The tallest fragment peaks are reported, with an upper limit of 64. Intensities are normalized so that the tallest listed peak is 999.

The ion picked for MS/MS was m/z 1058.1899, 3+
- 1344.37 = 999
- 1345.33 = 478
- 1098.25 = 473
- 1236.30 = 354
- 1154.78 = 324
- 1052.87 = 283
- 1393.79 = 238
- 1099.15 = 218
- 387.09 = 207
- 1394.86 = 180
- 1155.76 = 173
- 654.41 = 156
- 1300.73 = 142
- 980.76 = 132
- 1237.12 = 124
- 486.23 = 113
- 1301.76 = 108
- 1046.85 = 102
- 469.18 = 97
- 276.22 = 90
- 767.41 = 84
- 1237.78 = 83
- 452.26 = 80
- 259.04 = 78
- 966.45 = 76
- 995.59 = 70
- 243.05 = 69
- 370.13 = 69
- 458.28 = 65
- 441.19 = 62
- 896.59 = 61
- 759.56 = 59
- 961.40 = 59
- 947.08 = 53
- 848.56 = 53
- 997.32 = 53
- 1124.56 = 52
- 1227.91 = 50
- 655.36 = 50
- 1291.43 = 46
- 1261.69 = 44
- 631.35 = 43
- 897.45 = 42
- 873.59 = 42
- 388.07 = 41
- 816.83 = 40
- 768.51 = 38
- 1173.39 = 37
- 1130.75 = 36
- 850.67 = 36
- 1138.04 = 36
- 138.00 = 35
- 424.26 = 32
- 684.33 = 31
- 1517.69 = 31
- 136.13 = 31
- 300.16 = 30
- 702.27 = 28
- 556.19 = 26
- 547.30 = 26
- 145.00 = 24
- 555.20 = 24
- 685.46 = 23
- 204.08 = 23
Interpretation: SGNQVSEYISNTFLDKQHEVEIPSPTPR, very strong
Modifications: none
Monoisotopic mass: 3171.5473 Da
Explained intensity: 59%
Cleavages seen: 17 of 27
Source protein: 3',5'-cyclic-AMP phosphodiesterase 4A (Pde4a, O89084)
Position in protein: 274-301
Protein's organism: Mus musculus
Marked peaks: 654.41 [y6], 767.41 [y7 +I], 995.59 [y9 +VE], 1124.56 [y10 +E], 1261.69 [y11 +H], 631.35 [y11 2+], 1517.69 [y13 +KQ], 816.83 [y14 2+ +D], 873.59 [y15 2+ +L], 947.08 [y16 2+ +F], 1098.25 [y19 2+ +SNT], 1154.78 [y20 2+ +I], 1236.30 [y21 2+ +Y], 1300.73 [y22 2+ +E], 1344.37 [y23 2+ +S], 1393.79 [y24 2+ +V], 145.00 [b2 +SG], 259.04 [b3 +N], 387.09 [b4 +Q], 486.23 [b5 +V], 702.27 [b7 +SE], 452.26 [y4-H2O], 370.13 [b4-NH3], 469.18 [b5-NH3], 555.20 [b6-H2O], 556.19 [b6-NH3], 684.33 [b7-H2O], 961.40 [b9-NH3], 136.13 [immonium Y], 388.07 [b4 isotope], 655.36 [y6 isotope], 768.51 [y7 isotope]

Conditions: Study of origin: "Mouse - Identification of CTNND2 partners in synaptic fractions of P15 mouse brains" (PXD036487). In terms of species, the sample is from Mus musculus. The sample: strain: Swiss; material: brain synaptic membrane fraction; time: postnatal day 15. The digest was prepared with trypsin. Which instrument and fragmentation? Orbitrap Fusion and HCD. The fragment scans are low resolution (about ±0.5 m/z).